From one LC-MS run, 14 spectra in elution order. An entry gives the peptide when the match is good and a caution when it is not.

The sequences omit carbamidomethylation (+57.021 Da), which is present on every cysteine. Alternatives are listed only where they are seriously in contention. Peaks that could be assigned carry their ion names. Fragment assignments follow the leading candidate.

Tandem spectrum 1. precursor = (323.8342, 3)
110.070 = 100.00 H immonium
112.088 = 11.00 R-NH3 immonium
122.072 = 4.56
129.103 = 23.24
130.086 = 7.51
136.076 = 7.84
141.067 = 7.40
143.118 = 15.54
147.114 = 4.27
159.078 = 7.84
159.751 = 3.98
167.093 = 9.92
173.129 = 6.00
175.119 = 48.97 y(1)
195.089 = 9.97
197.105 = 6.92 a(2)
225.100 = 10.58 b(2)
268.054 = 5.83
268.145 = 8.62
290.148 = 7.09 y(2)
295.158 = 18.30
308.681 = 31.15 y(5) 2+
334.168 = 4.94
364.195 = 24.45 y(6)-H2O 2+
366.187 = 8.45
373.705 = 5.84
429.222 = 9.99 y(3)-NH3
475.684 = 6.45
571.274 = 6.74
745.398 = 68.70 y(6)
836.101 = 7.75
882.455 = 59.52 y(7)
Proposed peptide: SHEGLRDR, very likely
Modified residues: none
Theoretical neutral mass: 968.4788 Da
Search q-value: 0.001
Measured neutral mass: 968.481 Da
Residues the ladder does not order: G4-R6

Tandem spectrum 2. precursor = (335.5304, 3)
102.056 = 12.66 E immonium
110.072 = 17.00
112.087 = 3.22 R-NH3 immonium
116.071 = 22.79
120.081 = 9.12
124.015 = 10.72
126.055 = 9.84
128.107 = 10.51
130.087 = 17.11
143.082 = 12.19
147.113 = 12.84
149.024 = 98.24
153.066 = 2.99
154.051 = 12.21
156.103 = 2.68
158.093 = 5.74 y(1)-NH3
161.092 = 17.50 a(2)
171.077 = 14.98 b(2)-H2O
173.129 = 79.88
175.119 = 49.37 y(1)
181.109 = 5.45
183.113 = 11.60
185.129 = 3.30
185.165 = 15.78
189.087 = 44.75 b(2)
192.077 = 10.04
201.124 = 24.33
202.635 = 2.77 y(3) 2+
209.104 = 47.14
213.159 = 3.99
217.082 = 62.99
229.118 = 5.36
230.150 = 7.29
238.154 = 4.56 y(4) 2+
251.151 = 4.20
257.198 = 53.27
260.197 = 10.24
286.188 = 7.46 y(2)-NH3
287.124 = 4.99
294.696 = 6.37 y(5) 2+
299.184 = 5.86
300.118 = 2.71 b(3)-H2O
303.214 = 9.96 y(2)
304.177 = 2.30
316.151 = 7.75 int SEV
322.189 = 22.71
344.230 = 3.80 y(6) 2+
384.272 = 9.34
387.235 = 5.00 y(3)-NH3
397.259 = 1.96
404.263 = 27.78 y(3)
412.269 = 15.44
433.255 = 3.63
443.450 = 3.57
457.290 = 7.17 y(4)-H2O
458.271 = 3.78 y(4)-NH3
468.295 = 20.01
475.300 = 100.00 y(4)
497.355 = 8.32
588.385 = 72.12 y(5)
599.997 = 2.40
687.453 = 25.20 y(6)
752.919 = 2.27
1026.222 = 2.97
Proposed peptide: TSEVIATKR, near certain
Modified residues: none
Theoretical neutral mass: 1003.5662 Da
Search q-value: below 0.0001
Measured neutral mass: 1003.569 Da
Residues the ladder does not order: T1-S2

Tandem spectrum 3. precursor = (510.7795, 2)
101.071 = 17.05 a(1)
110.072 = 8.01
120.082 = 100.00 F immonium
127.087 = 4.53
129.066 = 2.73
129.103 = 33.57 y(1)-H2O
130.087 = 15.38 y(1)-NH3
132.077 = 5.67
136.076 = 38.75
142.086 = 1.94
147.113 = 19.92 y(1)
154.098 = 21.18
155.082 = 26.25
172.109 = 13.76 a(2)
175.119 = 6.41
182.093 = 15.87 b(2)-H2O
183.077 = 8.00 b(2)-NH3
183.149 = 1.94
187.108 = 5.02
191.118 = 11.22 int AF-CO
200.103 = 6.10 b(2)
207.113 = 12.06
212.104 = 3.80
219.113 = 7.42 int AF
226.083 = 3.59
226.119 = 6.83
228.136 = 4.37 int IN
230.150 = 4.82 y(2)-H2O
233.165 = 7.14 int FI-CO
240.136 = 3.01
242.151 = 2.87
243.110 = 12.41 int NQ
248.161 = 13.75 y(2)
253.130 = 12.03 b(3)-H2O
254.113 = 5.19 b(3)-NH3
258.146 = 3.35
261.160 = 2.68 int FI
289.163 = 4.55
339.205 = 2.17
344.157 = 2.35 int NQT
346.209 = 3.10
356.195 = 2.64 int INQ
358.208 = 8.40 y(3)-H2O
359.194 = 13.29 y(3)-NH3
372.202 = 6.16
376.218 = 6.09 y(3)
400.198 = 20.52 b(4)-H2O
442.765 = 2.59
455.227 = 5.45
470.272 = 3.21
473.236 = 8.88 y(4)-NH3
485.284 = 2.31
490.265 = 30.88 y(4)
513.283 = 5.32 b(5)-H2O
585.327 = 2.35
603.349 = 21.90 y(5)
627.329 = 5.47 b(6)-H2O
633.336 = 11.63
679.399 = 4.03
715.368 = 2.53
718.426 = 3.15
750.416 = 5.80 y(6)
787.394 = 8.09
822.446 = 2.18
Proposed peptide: QAAFINQTK, near certain
Modified residues: none
Theoretical neutral mass: 1019.5400 Da
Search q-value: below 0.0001
Measured neutral mass: 1019.544 Da
Residues the ladder does not order: Q1-A2

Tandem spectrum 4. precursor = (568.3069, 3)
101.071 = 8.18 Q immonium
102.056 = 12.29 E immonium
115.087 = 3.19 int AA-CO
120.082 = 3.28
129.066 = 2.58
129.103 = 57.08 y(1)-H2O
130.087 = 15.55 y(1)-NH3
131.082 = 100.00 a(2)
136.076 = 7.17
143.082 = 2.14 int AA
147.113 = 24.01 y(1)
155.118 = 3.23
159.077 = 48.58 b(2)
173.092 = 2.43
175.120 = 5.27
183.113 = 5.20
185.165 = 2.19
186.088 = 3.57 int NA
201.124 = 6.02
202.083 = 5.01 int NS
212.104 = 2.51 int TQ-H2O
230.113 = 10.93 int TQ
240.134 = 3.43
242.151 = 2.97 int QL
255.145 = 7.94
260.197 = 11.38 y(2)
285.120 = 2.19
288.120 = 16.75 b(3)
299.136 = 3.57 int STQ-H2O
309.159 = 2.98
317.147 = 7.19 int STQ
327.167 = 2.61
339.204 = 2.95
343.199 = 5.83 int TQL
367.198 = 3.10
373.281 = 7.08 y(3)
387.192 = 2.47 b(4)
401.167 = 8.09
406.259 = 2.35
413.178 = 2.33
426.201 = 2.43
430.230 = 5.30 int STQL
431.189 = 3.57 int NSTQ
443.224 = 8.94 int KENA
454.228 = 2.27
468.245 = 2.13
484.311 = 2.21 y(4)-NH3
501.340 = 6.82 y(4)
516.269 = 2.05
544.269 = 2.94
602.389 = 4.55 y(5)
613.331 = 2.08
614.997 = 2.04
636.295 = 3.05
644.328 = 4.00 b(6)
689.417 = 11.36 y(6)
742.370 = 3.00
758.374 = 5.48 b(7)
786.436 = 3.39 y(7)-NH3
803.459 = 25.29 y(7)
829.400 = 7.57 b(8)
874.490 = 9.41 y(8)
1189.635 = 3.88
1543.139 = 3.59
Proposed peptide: SAEVKENAANSTQLIK, near certain
Modified residues: none
Theoretical neutral mass: 1701.8897 Da
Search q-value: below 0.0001
Measured neutral mass: 1701.899 Da
Residues the ladder does not order: S1-A2, K5-E6

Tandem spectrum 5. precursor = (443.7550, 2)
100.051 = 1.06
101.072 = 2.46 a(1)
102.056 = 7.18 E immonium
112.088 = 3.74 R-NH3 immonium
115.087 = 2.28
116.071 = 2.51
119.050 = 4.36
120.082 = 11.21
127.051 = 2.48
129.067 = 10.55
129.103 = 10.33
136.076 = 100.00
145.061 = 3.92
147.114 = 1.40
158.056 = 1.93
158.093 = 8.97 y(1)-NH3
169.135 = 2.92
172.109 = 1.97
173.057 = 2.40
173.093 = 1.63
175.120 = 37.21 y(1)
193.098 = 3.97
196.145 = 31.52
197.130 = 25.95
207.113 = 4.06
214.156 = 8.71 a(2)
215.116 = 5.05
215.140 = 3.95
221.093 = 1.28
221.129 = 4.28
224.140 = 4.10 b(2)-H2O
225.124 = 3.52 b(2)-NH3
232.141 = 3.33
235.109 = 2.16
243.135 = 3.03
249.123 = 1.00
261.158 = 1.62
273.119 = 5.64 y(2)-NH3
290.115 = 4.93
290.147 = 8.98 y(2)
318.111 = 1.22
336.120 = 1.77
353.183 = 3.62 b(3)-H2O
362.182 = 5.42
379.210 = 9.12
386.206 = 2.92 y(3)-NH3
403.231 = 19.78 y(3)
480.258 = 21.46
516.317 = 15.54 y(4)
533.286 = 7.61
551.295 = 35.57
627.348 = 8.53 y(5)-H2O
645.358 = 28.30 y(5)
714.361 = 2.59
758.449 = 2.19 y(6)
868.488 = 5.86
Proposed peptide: QIEIIDR, near certain
Modified residues: none
Theoretical neutral mass: 885.4920 Da
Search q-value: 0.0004
Measured neutral mass: 885.495 Da
Residues the ladder does not order: none
Another precursor seems to contribute: DGYATFGR (2+, m/z 443.71): b(2) 173.057, y(2) 232.141, b(3) 336.120, y(3) 379.210, y(4) 480.258, y(5) 551.295, y(6) 714.361

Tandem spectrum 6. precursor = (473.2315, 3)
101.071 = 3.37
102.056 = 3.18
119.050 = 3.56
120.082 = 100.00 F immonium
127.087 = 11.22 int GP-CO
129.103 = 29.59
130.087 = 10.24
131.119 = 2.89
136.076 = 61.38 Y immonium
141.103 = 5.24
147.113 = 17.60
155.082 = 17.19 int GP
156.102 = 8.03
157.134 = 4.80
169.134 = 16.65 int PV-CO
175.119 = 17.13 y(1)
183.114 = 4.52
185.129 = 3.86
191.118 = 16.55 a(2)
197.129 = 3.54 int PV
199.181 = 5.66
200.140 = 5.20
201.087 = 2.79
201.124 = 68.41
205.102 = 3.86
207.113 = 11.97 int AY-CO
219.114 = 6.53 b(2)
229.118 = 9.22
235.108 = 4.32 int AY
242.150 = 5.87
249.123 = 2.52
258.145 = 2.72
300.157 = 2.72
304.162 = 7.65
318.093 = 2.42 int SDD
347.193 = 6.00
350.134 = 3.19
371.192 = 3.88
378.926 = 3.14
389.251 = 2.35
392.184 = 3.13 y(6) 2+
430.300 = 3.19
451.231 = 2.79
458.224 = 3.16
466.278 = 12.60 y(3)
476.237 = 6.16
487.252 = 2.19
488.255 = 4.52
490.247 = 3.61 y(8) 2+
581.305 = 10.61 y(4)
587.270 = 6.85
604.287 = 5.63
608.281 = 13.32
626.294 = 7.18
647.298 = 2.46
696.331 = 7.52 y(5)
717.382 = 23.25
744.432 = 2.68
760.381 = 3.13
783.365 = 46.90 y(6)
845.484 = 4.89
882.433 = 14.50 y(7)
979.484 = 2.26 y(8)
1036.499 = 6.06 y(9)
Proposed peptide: FAYGPVSDDYKR, near certain
Modified residues: none
Theoretical neutral mass: 1416.6674 Da
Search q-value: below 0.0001
Measured neutral mass: 1416.673 Da
Residues the ladder does not order: F1-A2, Y10-K11

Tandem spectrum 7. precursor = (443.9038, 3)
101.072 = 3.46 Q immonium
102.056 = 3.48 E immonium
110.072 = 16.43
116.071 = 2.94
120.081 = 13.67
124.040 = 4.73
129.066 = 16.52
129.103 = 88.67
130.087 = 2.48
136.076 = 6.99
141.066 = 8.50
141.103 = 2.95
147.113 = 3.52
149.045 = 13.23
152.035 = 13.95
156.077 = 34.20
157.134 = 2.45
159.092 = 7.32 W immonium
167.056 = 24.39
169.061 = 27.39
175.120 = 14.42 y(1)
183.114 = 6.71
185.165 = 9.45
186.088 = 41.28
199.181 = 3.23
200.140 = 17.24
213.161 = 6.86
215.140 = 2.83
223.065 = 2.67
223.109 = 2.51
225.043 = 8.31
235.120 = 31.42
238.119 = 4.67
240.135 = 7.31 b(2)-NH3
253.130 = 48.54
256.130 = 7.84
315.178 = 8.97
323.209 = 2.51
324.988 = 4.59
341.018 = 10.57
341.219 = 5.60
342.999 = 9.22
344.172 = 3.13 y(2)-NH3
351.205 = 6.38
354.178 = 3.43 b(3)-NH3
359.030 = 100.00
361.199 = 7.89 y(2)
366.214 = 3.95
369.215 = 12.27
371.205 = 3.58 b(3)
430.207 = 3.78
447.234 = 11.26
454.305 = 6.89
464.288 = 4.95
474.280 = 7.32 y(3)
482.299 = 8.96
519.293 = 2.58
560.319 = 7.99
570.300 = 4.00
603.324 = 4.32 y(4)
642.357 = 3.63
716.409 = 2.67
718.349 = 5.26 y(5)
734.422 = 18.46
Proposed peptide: KQNIQDELWR, very likely
Modified residues: none
Theoretical neutral mass: 1328.6837 Da
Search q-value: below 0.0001
Measured neutral mass: 1328.690 Da
Residues the ladder does not order: K1-N3, I4-Q5

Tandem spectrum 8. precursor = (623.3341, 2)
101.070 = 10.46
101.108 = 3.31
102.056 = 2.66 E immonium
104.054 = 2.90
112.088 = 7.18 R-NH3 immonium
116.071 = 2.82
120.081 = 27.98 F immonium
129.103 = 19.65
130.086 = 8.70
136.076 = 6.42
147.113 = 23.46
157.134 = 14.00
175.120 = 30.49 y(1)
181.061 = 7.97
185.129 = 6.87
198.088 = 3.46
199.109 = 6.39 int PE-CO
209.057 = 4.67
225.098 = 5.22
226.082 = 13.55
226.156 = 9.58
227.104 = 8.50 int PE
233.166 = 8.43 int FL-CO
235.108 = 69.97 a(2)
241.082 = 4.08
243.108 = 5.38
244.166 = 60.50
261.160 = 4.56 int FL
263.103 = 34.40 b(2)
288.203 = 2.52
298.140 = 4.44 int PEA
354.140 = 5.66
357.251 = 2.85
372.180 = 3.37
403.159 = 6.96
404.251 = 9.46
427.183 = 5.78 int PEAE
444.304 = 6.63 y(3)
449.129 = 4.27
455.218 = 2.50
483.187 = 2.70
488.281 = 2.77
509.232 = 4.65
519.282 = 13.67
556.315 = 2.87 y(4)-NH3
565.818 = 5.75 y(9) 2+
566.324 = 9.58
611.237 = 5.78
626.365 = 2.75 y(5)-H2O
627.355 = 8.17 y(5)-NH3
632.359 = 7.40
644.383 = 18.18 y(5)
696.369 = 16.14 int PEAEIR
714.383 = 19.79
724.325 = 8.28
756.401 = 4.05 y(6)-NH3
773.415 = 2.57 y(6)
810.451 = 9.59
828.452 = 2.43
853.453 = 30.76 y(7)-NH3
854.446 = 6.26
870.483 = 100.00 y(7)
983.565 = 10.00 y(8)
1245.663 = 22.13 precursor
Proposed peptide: DFLPEAEIRR, near certain
Modified residues: none
Theoretical neutral mass: 1244.6513 Da
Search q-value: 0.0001
Measured neutral mass: 1244.654 Da
Residues the ladder does not order: A6-E7, I8-R9

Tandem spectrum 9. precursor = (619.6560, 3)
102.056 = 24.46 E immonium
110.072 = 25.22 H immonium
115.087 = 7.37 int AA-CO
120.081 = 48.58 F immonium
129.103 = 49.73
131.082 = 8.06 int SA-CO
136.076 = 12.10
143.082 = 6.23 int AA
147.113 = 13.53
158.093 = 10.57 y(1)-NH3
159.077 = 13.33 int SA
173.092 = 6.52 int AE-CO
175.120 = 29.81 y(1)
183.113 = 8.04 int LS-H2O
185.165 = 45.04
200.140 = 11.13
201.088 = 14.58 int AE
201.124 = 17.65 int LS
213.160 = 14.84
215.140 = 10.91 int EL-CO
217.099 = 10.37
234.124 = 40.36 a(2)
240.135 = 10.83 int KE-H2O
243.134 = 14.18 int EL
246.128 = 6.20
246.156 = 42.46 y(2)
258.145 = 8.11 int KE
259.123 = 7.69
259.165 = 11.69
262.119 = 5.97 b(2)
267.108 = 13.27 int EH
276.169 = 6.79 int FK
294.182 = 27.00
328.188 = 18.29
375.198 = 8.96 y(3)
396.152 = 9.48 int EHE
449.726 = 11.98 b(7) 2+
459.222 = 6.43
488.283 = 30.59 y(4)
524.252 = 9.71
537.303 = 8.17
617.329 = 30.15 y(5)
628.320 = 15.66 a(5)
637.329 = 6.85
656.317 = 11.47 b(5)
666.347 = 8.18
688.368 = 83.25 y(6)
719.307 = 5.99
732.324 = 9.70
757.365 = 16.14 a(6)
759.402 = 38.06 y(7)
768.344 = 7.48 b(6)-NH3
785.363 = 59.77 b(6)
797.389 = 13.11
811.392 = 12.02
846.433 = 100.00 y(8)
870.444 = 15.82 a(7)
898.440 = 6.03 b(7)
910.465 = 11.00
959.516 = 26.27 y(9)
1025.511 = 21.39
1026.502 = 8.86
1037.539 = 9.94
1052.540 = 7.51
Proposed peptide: NFKEHELLSAAELEAR, near certain
Modified residues: none
Theoretical neutral mass: 1855.9428 Da
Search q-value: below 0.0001
Measured neutral mass: 1855.946 Da
Residues the ladder does not order: N1-F2, K3-H5
Another precursor seems to contribute: VLDLMEKDFK (2+, m/z 619.33): y(1) 147.113, b(2) 213.160, y(2) 294.182, b(3) 328.188, y(4) 537.303, y(5) 666.347, y(6) 797.389

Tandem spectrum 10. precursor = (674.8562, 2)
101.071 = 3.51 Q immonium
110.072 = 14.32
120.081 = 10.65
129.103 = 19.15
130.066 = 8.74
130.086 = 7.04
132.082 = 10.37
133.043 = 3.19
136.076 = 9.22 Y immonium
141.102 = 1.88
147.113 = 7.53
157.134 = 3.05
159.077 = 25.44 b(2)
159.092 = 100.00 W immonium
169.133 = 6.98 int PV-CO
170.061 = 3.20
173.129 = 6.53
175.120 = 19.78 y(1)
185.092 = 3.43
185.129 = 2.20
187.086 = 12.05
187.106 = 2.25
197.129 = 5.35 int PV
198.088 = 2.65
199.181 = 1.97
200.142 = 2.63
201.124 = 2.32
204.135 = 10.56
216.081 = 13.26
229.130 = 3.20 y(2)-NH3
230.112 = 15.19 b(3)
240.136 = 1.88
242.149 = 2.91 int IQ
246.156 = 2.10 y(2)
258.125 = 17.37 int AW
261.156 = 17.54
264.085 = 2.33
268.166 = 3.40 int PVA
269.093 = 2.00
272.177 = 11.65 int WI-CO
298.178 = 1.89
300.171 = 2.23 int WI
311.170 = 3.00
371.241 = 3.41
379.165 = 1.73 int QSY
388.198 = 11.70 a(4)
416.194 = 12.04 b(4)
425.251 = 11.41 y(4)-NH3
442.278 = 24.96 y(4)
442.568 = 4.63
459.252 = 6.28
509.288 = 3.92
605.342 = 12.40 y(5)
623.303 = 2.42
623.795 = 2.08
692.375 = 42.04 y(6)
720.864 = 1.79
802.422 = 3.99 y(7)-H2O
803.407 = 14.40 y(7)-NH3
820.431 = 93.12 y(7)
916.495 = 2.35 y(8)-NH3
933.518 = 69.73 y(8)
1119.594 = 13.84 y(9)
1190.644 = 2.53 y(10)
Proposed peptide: SAAWIQSYPVAR, near certain
Modified residues: none
Theoretical neutral mass: 1347.6935 Da
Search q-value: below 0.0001
Measured neutral mass: 1347.698 Da
Residues the ladder does not order: S1-A2, P9-V10

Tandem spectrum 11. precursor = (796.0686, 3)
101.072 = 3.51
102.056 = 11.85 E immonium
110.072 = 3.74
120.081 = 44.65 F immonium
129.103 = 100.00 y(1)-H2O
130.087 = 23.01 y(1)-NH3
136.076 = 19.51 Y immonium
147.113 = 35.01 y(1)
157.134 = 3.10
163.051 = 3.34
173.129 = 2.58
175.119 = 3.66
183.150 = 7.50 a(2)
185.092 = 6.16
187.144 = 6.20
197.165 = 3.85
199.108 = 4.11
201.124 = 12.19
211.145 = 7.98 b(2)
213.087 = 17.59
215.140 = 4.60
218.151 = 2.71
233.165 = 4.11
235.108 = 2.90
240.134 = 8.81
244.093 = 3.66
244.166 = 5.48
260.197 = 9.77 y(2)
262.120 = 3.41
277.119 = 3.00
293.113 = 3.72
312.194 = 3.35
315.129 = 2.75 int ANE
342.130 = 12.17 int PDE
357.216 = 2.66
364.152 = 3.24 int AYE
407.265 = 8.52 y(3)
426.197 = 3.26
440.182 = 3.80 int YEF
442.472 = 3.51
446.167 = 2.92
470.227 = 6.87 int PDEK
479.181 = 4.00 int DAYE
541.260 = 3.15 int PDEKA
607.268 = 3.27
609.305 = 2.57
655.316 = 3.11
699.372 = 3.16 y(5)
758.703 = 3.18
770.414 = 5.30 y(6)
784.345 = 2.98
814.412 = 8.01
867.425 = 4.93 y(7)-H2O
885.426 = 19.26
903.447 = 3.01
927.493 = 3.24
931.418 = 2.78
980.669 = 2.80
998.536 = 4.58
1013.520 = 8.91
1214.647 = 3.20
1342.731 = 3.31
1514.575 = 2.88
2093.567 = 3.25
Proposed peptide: IPDEKANEFETVKDAYEFIK, very likely
Modified residues: none
Theoretical neutral mass: 2385.1740 Da
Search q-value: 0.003
Measured neutral mass: 2385.184 Da
Residues the ladder does not order: I1-P2, D3-D14, Y16-E17

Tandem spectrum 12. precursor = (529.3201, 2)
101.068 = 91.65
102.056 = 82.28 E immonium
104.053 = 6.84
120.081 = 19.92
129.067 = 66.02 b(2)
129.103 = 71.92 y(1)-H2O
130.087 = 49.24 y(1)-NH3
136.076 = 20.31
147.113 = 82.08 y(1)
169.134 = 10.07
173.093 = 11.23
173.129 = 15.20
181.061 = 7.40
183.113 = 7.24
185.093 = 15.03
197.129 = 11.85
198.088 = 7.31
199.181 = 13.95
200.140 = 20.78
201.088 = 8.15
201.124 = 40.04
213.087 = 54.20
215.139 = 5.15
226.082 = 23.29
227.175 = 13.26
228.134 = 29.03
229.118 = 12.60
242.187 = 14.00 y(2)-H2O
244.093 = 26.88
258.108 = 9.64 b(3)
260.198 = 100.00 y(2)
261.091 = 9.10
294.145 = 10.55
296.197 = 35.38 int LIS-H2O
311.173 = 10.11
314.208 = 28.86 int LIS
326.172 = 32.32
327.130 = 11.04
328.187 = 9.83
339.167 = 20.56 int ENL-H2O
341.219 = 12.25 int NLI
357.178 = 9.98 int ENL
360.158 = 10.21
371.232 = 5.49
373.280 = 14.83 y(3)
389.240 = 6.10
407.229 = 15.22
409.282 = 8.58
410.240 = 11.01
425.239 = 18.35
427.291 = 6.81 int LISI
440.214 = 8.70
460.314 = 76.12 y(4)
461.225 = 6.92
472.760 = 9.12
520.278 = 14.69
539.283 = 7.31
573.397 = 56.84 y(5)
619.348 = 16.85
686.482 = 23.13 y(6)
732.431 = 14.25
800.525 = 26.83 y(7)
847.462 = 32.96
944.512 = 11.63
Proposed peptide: GAENLISILK, near certain
Modified residues: none
Theoretical neutral mass: 1056.6179 Da
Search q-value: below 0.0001
Measured neutral mass: 1056.626 Da
Residues the ladder does not order: G1-A2
Another precursor seems to contribute: IPDIVMELK (2+, m/z 529.30): b(3) 326.172, y(3) 389.240, y(4) 520.278, y(5) 619.348, y(6) 732.431, y(7) 847.462, y(8) 944.512

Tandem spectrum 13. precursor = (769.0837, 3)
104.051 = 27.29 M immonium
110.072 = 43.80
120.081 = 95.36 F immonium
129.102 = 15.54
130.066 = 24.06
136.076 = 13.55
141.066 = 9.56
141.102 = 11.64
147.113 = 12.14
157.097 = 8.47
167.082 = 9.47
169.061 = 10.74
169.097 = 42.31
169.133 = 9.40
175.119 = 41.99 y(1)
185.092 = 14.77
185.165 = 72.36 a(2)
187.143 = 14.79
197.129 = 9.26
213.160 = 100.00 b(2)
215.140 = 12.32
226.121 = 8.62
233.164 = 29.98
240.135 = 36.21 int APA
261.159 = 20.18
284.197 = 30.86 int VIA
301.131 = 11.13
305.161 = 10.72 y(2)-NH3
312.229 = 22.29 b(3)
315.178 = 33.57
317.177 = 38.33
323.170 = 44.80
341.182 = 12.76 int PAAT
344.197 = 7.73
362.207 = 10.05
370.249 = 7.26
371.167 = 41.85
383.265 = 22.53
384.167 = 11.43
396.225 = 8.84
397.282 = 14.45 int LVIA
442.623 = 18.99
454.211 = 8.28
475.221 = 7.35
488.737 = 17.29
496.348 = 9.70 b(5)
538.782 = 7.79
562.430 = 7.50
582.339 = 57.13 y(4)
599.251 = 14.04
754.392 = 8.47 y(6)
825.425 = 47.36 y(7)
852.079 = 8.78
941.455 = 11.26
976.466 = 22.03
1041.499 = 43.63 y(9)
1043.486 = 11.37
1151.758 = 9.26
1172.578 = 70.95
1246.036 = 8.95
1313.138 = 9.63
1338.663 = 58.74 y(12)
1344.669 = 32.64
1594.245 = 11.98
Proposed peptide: VLVIAPAATMPSITDAGDFIFR, very likely
Modified residues: none
Theoretical neutral mass: 2304.2188 Da
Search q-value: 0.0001
Measured neutral mass: 2304.229 Da
Residues the ladder does not order: V1-L2, I4-A5, P6-M10, P11-I13, T14-D15, G17-D18, F19-F21

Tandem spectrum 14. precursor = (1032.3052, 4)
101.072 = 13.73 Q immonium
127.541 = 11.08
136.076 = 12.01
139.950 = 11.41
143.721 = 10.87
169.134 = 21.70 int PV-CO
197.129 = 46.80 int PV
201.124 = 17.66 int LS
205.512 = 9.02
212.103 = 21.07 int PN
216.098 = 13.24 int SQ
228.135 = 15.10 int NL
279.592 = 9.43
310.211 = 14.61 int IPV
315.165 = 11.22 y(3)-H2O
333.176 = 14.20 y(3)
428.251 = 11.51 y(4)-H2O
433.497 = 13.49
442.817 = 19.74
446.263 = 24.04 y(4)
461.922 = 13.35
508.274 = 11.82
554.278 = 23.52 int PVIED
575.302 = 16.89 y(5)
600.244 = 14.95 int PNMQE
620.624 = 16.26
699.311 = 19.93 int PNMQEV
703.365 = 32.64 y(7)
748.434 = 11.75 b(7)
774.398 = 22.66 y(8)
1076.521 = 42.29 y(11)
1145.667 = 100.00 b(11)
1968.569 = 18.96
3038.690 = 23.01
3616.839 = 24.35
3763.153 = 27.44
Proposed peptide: VVVLHEALGNLPNMQEVLSLNIPVIEDISQSAGAELGEK, toss-up
Measured neutral mass: 4125.192 Da

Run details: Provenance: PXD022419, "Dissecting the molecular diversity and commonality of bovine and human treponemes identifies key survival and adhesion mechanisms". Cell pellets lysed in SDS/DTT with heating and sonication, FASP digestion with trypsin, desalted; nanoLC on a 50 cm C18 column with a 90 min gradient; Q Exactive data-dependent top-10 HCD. Cleavage enzyme: trypsin. Instrument | Q Exactive.